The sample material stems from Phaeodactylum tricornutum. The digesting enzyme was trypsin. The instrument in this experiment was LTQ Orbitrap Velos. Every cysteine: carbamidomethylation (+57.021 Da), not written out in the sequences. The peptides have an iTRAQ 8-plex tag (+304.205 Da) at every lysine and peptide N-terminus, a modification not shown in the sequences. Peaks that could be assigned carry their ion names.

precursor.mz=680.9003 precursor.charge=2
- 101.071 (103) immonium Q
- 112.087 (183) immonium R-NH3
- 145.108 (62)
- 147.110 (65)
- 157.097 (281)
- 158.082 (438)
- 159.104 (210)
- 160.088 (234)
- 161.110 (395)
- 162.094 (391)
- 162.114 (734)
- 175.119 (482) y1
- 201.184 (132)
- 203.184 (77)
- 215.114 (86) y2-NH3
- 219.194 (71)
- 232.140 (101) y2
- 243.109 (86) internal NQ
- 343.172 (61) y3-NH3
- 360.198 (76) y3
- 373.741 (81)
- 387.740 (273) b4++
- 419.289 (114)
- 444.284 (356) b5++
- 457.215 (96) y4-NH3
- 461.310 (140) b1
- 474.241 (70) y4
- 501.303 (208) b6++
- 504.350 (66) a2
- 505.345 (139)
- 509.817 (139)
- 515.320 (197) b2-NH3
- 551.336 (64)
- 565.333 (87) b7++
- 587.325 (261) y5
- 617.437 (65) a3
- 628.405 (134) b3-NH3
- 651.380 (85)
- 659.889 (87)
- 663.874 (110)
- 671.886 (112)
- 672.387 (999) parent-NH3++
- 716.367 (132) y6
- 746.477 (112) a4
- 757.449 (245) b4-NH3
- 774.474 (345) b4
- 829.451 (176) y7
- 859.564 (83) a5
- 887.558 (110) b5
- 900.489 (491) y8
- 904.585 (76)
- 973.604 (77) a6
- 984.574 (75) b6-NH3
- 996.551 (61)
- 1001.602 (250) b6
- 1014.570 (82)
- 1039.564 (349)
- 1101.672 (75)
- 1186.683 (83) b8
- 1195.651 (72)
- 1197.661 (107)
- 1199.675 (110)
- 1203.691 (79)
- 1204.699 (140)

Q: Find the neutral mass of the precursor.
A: Evaluating 2 × (m/z − 1.00728) gives 1359.786 Da.

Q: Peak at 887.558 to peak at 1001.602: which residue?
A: The step is 114.044; asparagine (N) has residue mass 114.043 and matches it.

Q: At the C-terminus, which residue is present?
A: R, arginine.

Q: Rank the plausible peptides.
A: RAIELNQGR, probability 0.99